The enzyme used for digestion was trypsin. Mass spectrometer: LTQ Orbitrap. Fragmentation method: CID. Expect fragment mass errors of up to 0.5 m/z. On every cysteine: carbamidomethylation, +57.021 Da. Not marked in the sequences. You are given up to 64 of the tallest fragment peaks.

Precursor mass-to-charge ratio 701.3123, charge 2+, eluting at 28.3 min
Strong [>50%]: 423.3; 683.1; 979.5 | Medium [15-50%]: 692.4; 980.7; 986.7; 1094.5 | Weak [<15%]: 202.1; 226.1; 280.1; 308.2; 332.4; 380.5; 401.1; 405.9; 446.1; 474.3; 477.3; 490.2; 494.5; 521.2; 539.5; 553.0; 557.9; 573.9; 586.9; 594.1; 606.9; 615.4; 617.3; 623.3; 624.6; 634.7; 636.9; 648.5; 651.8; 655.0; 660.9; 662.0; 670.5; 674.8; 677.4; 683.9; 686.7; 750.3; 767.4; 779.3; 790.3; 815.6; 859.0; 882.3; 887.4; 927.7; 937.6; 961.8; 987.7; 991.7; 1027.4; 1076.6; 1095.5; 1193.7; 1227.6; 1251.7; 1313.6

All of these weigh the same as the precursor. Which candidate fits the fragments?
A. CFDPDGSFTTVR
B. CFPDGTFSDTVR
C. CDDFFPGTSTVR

CFDPDGSFTTVR, choice A.

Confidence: 0.99
Fragment ions: 979.5 [y9] | 423.3 [b3] | 1094.5 [y10] | 980.7 [y9 isotope] | 280.1 [a2] | 1095.5 [y10 isotope] | 623.3 [y5] | 308.2 [b2] | 767.4 [y7] | 617.3 [b5-H2O] | 1076.6 [y10-H2O] | 1227.6 [b11] | 882.3 [y8] | 1027.4 [b9] | 750.3 [y7-NH3] | 779.3 [b7]